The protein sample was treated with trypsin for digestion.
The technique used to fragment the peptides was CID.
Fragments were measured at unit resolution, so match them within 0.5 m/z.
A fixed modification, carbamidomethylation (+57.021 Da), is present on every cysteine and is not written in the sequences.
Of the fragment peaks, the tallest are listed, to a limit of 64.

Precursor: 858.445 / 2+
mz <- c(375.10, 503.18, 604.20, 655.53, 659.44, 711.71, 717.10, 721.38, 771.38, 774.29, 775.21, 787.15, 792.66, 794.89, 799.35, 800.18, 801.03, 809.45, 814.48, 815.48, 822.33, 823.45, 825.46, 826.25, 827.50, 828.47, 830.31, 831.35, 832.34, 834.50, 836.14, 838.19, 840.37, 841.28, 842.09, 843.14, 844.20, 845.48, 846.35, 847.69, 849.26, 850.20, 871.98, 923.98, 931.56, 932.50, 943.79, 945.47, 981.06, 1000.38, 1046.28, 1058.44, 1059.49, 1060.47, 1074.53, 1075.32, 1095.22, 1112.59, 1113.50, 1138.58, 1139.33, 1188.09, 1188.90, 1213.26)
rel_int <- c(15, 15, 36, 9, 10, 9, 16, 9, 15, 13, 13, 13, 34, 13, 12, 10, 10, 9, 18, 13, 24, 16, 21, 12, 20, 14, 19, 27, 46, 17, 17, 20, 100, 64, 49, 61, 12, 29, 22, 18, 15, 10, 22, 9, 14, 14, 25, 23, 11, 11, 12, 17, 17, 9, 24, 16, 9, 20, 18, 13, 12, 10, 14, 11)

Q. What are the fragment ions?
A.
  375.10 y_3+
  503.18 y_4+
  604.20 y_5+
  717.10 y_6+
  771.38 b_7+
  830.31 y_7+
  849.26 precursor-H2O++
  945.47 y_8+
  1058.44 y_9+
  1112.59 b_10+
  1113.50 b_10+ isotope

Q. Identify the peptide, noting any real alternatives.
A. DQVESVIDLITQEAR [0.99]

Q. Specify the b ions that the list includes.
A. b7 and b10.

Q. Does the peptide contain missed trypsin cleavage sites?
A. None were missed.

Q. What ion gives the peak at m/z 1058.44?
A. It is y_9+ at m/z 1058.44: the last 9 residues (IDLITQEAR), charge 1+.